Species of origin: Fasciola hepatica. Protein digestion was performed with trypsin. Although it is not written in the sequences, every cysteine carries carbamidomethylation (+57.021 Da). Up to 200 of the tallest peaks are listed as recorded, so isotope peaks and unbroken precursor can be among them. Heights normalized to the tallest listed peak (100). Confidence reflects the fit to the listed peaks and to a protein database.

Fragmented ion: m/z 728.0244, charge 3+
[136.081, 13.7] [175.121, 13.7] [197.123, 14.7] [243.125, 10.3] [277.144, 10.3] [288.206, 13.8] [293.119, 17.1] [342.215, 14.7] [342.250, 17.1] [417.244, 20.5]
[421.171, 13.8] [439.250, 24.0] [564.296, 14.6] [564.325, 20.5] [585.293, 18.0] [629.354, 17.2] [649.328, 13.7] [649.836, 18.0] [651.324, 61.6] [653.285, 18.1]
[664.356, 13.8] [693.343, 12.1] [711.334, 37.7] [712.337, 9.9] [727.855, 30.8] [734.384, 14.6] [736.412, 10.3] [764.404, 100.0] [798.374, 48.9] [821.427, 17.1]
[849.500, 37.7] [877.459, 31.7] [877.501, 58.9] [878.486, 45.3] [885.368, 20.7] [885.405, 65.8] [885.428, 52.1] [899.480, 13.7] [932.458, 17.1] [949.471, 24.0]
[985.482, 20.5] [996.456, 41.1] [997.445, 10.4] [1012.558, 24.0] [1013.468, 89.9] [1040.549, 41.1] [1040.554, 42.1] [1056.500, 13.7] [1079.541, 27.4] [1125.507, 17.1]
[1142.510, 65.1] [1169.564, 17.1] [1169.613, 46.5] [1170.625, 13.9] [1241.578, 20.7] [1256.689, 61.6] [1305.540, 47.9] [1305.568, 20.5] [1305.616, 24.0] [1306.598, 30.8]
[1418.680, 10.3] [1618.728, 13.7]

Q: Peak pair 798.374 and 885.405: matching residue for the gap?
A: The separation is 87.031, consistent with serine (S) at residue mass 87.032.

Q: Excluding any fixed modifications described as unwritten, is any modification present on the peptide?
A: Yes, the following: oxidation on M14.

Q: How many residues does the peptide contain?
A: Number of residues: 18.

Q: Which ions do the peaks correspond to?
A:
175.121,y1
288.206,y2
417.244,y3
711.334,y5
798.374,y6
885.405,y7
1013.468,y8
1142.510,y9
1305.568,y10
653.285,y10++
1418.680,y11
651.324,b6
764.404,b7
877.501,b8
439.250,b8++
1040.554,b9
1169.613,b10
585.293,b10++
649.328,b11++
1618.728,b14
693.343,y5-H2O
734.384,y6-CH4SO
949.471,y8-CH4SO
996.456,y8-NH3
1125.507,y9-NH3
1241.578,y10-CH4SO
736.412,a7
1012.558,a9
421.171,internal YEQ
712.337,y5 iso1
1170.625,b10 iso1

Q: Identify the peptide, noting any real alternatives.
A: GRPPNELIYEQSSM[+15.9949]FELR, confident